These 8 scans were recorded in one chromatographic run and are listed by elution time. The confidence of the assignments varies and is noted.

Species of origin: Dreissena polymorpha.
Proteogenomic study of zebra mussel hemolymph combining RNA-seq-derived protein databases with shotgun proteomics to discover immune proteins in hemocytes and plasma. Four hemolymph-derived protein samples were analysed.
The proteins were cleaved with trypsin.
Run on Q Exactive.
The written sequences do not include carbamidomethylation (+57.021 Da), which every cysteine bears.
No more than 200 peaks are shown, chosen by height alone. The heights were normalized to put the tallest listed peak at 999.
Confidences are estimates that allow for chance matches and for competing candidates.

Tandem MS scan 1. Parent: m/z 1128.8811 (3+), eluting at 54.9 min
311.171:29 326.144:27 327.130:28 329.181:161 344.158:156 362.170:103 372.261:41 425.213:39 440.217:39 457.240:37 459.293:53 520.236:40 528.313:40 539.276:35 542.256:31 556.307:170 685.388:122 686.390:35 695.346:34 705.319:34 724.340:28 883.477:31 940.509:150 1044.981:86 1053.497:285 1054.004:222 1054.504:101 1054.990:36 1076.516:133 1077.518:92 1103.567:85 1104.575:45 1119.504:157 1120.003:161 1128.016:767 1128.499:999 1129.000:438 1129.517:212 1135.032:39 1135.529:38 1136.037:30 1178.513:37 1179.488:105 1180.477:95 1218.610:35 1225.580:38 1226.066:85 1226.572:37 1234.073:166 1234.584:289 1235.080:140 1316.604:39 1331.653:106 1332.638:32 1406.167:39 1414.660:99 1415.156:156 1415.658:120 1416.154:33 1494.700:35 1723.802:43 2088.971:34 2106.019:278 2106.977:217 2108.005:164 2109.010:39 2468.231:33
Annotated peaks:
372.261: y3 +PKK
459.293: y4 +S
685.388: y6 +PE
883.477: y8 +PT
940.509: y9 +G
1103.567: y10 +Y
1331.653: y13 +GGN
1053.497: y20^2
1135.032: y21^2 +Y
1234.073: y23^2 +PT
1414.660: y26^2 +PTY
329.181: b3 +VQT
556.307: b5 +NL
2088.971: y20-NH3
1044.981: y20-NH3^2
1225.580: y23-NH3^2
311.171: b3-H2O
425.213: b4-H2O
539.276: b5-NH3
528.313: a5
326.144: internal QTN-H2O
344.158: internal QTN
362.170: internal PTY
457.240: internal QTNL
686.390: y6+i
1054.004: y20^2+i
1054.504: y20^2+2i
1104.575: y10+i
1135.529: y21^2+i
1136.037: y21^2+2i
1234.584: y23^2+i
1235.080: y23^2+2i
1415.156: y26^2+i
1415.658: y26^2+2i
1416.154: y26^2+3i
Proposed peptides:
* VQTNLPTYPTYPGTQNNYGGNYGPTPESPKK as its M+1 isotope (90%)

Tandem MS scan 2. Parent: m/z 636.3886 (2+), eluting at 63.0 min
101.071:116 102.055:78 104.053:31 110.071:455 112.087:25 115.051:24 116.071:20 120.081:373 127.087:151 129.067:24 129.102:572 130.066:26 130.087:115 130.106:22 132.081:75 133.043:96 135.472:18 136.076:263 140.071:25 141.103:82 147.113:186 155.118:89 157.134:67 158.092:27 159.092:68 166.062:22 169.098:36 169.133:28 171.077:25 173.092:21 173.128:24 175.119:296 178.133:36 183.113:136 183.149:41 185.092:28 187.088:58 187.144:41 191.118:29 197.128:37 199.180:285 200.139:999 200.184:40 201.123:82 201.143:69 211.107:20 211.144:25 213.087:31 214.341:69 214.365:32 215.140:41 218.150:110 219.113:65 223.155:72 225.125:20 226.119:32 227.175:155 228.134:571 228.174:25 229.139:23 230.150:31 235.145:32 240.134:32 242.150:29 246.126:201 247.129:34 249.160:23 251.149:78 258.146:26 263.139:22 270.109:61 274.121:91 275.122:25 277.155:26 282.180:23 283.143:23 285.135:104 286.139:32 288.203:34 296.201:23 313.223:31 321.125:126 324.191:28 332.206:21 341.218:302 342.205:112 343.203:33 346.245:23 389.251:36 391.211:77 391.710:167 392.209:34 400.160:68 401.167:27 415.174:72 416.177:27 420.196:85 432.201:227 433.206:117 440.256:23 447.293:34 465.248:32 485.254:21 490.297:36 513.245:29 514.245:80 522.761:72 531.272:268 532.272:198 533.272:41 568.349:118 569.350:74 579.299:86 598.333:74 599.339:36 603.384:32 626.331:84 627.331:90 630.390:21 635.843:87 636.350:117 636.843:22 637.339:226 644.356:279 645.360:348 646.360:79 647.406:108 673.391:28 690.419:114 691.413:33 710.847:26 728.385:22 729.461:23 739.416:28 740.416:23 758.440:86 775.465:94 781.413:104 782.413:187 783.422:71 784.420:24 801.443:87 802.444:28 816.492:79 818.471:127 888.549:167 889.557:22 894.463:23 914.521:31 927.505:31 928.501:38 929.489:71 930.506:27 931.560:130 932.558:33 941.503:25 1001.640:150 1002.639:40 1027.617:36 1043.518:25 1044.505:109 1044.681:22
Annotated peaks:
147.113: y1 +K
218.150: y2 +A
389.251: y3 +K[Carbamyl]
490.297: y4 +T
603.384: y5 +I
690.419: y6 +S
818.471: y7 +Q
931.560: y8 +L
228.134: b2 +NI
341.218: b3 +L
129.102: y1-H2O
130.087: y1-NH3
201.123: y2-NH3
673.391: y6-NH3
801.443: y7-NH3
914.521: y8-NH3
1027.617: y9-NH3
211.107: b2-NH3
324.191: b3-NH3
200.139: a2
313.223: a3
101.071: imm Q
130.106: y1-H2O+i
201.143: a2+i
229.139: b2+i
802.444: y7-NH3+i
932.558: y8+i
Proposed peptides:
* NILLQSITK[Carbamyl]AK (90%)

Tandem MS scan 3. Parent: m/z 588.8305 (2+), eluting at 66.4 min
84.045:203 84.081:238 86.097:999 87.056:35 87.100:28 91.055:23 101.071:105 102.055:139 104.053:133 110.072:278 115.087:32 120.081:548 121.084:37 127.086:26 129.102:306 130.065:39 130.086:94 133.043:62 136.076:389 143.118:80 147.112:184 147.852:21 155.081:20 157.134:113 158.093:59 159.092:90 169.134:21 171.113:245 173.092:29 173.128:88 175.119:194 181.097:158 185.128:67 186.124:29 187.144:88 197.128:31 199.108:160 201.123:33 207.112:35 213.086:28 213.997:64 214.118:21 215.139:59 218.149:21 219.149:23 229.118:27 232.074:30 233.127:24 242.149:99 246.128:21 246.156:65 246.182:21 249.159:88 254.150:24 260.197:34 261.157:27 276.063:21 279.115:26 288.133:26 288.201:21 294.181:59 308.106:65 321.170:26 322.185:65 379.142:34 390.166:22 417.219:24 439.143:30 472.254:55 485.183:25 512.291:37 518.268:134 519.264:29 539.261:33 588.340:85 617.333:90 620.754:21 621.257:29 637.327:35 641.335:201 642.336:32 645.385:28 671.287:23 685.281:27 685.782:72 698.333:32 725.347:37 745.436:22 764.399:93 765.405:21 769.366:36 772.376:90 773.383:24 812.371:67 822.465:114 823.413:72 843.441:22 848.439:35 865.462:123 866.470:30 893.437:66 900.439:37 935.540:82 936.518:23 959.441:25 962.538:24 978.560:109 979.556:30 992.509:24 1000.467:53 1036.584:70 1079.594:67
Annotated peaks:
175.119: y1 +R
288.201: y2 +I
645.385: y4 +WK[Carbamyl]
865.462: y6 +GY
978.560: y7 +L
1079.594: y8 +T
199.108: b2 +PT
158.093: y1-NH3
848.439: y6-NH3
181.097: b2-H2O
294.181: b3-H2O
171.113: a2
86.097: imm L/I
136.076: imm Y
159.092: imm W
87.100: imm L/I+i
866.470: y6+i
979.556: y7+i
Proposed peptides:
* PTLGYWK[Carbamyl]IR (75%)

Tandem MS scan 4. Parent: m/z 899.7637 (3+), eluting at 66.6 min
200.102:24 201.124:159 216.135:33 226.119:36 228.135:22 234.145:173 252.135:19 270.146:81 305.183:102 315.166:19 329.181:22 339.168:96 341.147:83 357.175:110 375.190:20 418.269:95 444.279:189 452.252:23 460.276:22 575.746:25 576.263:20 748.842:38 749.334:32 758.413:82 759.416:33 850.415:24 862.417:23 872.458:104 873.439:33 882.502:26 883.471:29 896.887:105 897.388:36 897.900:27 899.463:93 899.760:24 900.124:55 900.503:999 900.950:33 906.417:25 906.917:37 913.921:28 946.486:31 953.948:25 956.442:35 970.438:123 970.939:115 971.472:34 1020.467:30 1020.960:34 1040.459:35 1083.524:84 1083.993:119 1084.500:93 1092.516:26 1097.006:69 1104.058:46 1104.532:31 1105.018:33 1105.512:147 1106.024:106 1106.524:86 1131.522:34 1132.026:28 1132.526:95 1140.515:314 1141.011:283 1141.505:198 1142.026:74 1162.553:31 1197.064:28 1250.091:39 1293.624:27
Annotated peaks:
234.145: y2 +SK
305.183: y3 +A
418.269: y4 +I
758.413: y7 +PQD
872.458: y8 +N
906.417: y16^2
1020.467: y18^2 +NN
1105.512: y20^2 +GI
201.124: b2 +LS
375.190: b4 +SS
216.135: y2-H2O
1097.006: y20-NH3^2
1197.064: y22-NH3^2
270.146: b3-H2O
357.175: b4-H2O
1132.526: b11-H2O
315.166: internal TVN
341.147: internal PQD
759.416: y7+i
906.917: y16^2+i
1020.960: y18^2+i
Proposed peptides:
* LSSSIGINNPENPYTTVNPQDIASK and a potassium ion in place of a proton (+37.956 Da), position not fixed by the fragments (40%)

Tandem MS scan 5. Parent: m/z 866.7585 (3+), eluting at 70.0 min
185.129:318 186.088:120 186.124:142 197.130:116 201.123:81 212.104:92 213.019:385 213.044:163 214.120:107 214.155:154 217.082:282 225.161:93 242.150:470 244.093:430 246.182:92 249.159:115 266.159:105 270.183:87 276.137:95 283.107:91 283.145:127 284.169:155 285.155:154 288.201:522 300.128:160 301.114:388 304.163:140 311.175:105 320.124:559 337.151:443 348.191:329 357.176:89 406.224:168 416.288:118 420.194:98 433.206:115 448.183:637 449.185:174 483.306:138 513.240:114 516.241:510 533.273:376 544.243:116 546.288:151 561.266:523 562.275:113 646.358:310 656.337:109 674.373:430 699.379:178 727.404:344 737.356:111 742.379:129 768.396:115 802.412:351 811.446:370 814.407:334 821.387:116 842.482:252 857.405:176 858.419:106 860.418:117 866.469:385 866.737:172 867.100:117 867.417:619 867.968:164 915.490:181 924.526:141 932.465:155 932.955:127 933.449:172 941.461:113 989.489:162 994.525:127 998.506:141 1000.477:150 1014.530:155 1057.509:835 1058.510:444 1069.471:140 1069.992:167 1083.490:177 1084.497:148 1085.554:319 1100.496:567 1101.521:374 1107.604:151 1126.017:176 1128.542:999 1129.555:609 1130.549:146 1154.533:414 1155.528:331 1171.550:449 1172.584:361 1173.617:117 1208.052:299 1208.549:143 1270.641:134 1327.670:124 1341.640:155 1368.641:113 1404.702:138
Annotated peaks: no ion series assigned
Proposed peptides: unidentified

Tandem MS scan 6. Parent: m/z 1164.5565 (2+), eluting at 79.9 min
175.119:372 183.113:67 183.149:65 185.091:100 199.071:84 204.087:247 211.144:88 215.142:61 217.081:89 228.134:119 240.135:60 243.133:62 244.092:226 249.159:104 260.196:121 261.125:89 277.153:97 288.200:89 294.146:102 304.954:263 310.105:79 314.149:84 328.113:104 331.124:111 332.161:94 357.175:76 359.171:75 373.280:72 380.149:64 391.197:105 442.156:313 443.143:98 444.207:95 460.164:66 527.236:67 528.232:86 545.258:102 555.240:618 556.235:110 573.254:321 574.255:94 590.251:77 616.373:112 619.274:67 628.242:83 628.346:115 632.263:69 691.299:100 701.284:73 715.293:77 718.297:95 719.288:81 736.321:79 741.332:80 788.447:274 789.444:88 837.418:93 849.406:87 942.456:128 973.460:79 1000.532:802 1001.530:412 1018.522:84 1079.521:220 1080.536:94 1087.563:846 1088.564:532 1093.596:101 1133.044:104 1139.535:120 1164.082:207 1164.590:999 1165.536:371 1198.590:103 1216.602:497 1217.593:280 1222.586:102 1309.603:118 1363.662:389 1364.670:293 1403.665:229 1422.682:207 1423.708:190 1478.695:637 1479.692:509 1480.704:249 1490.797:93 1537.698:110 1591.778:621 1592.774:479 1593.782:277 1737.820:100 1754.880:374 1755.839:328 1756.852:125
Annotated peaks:
260.196: y2 +LK
373.280: y3 +L
616.373: y5 +NE
788.447: y7 +TA
1000.532: y9 +PD
1087.563: y10 +S
1216.602: y11 +E
1363.662: y12 +F
1478.695: y13 +D
1591.778: y14 +L
1754.880: y15 +Y
217.081: b2 +ES
460.164: b4 +EN
573.254: b5 +L
736.321: b6 +Y
849.406: b7 +L
1198.590: y11-H2O
1737.820: y15-NH3
199.071: b2-H2O
328.113: b3-H2O
442.156: b4-H2O
443.143: b4-NH3
555.240: b5-H2O
556.235: b5-NH3
718.297: b6-H2O
719.288: b6-NH3
545.258: a5
185.091: internal SP
228.134: internal NL
243.133: internal EL
244.092: internal EN
249.159: internal LY-CO
277.153: internal LY
331.124: internal SEN
357.175: internal ENL
391.197: internal NLY
444.207: internal SENL
574.255: b5+i
789.444: y7+i
1001.530: y9+i
1088.564: y10+i
1364.670: y12+i
1479.692: y13+i
1480.704: y13+2i
1592.774: y14+i
1593.782: y14+2i
Proposed peptides:
* ESENLYLDFESPDTANELLK as its M+1 isotope (99%)

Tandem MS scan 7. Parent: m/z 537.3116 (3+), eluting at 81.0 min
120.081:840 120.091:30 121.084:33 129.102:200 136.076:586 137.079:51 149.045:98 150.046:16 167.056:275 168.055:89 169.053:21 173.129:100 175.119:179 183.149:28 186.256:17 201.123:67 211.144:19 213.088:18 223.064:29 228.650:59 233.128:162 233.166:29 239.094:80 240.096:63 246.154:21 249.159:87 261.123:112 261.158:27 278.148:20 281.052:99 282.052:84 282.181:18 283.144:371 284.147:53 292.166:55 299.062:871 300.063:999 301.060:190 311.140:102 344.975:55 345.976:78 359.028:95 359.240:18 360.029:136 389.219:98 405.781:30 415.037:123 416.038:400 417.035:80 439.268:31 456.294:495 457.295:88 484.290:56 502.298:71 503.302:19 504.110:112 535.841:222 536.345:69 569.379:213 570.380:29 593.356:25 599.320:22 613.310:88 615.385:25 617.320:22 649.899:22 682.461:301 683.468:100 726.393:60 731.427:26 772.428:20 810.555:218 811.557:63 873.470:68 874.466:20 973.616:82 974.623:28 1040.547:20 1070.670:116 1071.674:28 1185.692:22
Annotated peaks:
175.119: y1 +R
246.154: y2 +A
359.240: y3 +L
456.294: y4 +P
228.650: y4^2
569.379: y5 +L
682.461: y6 +L
810.555: y7 +K
405.781: y7^2
973.616: y8 +Y
1070.670: y9 +P
1185.692: y10 +D
593.356: y10^2
649.899: y11^2 +I
731.427: y12^2 +Y
311.140: b2 +FY
1040.547: b8
439.268: y4-NH3
283.144: a2
183.149: internal LP-CO
211.144: internal LP
213.088: internal DP
233.128: internal PY-CO
261.123: internal PY
282.181: internal PLA
292.166: internal YK
389.219: internal PYK
615.385: internal PYKLL
120.081: imm F
136.076: imm Y
121.084: imm F+i
137.079: imm Y+i
284.147: a2+i
457.295: y4+i
570.380: y5+i
683.468: y6+i
811.557: y7+i
974.623: y8+i
1071.674: y9+i
Proposed peptides:
* FYIDPYKLLPLAR as its M+1 isotope (99%)

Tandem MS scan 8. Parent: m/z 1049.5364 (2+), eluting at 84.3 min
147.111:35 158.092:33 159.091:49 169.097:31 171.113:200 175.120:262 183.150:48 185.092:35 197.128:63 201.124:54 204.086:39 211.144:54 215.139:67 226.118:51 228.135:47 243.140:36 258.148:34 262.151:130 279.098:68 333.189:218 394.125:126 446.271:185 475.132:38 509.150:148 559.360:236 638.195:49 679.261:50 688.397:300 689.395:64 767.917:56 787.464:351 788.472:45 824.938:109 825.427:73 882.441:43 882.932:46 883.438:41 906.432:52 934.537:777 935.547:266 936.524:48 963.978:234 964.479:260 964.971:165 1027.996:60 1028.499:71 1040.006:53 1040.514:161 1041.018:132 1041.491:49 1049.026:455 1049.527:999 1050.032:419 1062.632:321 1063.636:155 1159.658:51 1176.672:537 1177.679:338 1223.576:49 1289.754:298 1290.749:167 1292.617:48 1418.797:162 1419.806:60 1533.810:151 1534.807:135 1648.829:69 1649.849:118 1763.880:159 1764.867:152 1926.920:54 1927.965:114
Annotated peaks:
175.120: y1 +R
262.151: y2 +S
333.189: y3 +A
446.271: y4 +L
559.360: y5 +L
688.397: y6 +E
787.464: y7 +V
934.537: y8 +F
1062.632: y9 +K
1176.672: y10 +N
1289.754: y11 +L
1418.797: y12 +E
1533.810: y13 +D
1648.829: y14 +D
824.938: y14^2
1763.880: y15 +D
882.441: y15^2
1926.920: y16 +Y
963.978: y16^2
171.113: b2 +AV
679.261: b6
158.092: y1-NH3
1159.658: y10-NH3
1040.006: p-H2O^2
1040.514: p-NH3^2
1049.026: p^2
228.135: internal LN
279.098: internal YD
394.125: internal YDD
475.132: internal DDDE
509.150: internal YDDD
689.395: y6+i
788.472: y7+i
935.547: y8+i
964.479: y16^2+i
1041.018: p-NH3^2+i
1049.527: p^2+i
1050.032: p^2+2i
1063.636: y9+i
1177.679: y10+i
1290.749: y11+i
1419.806: y12+i
1534.807: y13+i
Proposed peptides:
* AVYDDDELNKFVELLASR as its M+1 isotope (99%)